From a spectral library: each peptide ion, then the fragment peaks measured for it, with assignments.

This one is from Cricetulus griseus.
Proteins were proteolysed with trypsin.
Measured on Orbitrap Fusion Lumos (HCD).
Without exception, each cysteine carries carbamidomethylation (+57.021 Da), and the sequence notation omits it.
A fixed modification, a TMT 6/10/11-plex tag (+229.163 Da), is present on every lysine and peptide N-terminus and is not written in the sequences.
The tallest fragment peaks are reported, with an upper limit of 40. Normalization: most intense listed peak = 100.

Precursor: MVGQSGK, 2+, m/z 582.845
<peaks>
173.150 : 6
178.261 : 16
186.153 : 6
188.160 : 6
230.170 : 100 [cleaved tag]
248.181 : 10
333.216 : 26 [a1]
361.211 : 53 [b1]
376.276 : 12 [y1]
432.284 : 10 [a2]
433.297 : 17 [y2]
460.279 : 23 [b2]
517.301 : 12 [b3]
520.330 : 27 [y3]
534.328 : 4
550.846 : 3
573.839 : 3 [precursor-H2O++]
574.332 : 6 [precursor-NH3++]
617.364 : 10 [a4]
631.361 : 3 [y4-NH3]
645.359 : 20 [b4]
647.353 : 3
648.388 : 8 [y4]
650.360 : 3
704.397 : 4 [a5]
705.409 : 49 [y5]
732.392 : 11 [b5]
772.459 : 3
789.413 : 5 [b6]
804.478 : 39 [y6]
807.423 : 10
935.518 : 21
989.538 : 3
990.533 : 5
992.542 : 6
1006.555 : 25
1007.556 : 54
1009.565 : 36
1010.562 : 60
1010.628 : 4
</peaks>
Certainty: secure

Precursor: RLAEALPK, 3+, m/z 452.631
<peaks>
136.076 : 7
175.119 : 5
178.258 : 6
178.265 : 5
193.639 : 8 [b1++]
230.170 : 52 [cleaved tag]
236.184 : 5
237.168 : 21 [y2++]
248.181 : 12
271.702 : 6
285.700 : 5 [b3++]
315.203 : 6
317.203 : 8
319.210 : 9
320.674 : 5
321.176 : 6
336.224 : 39
350.222 : 54 [b4++]
371.743 : 26
376.276 : 57 [y1]
385.741 : 21 [b5++]
428.284 : 21
442.282 : 10 [b6++]
448.275 : 5
473.328 : 100 [y2]
482.329 : 10 [b2-NH3]
553.366 : 17 [b3-NH3]
577.319 : 7
586.413 : 6 [y3]
599.380 : 5
600.380 : 6
601.383 : 8
671.440 : 7 [a4]
682.409 : 35 [b4-NH3]
699.436 : 37 [b4]
742.478 : 15 [a5]
753.446 : 21 [b5-NH3]
770.473 : 30 [b5]
855.562 : 27 [a6]
883.557 : 12 [b6]
</peaks>
Certainty: secure